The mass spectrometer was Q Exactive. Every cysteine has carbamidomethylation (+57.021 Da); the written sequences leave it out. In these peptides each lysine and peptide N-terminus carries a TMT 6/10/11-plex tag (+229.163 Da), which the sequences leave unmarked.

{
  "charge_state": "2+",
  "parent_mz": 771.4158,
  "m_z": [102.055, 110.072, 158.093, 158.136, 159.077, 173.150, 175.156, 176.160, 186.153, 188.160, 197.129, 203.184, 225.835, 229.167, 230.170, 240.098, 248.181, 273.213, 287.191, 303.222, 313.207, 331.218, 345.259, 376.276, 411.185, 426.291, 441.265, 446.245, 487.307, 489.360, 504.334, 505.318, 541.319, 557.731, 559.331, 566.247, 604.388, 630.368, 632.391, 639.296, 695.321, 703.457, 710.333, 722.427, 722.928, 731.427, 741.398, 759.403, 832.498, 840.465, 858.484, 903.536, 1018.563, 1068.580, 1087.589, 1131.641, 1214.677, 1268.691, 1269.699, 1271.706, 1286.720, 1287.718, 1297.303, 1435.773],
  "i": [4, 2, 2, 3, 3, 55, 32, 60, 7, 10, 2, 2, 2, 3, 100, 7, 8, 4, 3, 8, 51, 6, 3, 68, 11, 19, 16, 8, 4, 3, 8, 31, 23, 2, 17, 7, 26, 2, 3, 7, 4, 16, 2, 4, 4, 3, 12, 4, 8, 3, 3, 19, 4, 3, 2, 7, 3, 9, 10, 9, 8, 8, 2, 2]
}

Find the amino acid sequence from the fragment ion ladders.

Taking the precursor at m/z 771.4158 with its charge of 2+, we get a neutral mass of 1540.817 Da.

Start at 19.018 (water plus a proton) and follow the y series from the C-terminus:
y1 376.276: +357.258 = K(+229.16)
y2 505.318: +129.042 = E
y3 604.388: +99.070 = V
y4 703.457: +99.069 = V
y5 832.498: +129.041 = E
y6 903.536: +71.038 = A
y7 1018.563: +115.027 = D
y8 1131.641: +113.078 = L/I
Remaining mass between the last y ion and MH+: 410.18 = T(+79.97) with the terminal +229.16

b series | from N-terminus | start H+ (1.007):
b1 411.185: +410.178 = T(+79.97) with the terminal +229.16
b3 639.296: +228.111 = a mass that would fit D + L/I, or E + V, or M + P
b4 710.333: +71.037 = A

The match is the peptide T[Phospho]LDAEVVEK. Its calculated mass is 1540.816 Da. Telling L from I takes more than these masses.

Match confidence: near certain
Fragment ions:
mz,ion
230.170,whole tag
376.276,y1
505.318,y2
604.388,y3
541.319,b3-H3PO4
426.291,b2-H3PO4
903.536,y6
703.457,y4
741.398,b5-H3PO4
411.185,b1
832.498,y5
639.296,b3
1131.641,y8
722.928,p-H3PO4^2 iso1
102.055,E immonium
722.427,p-H3PO4^2
487.307,y2-H2O
1018.563,y7
840.465,b6-H3PO4
1068.580,b8-H3PO4
710.333,b4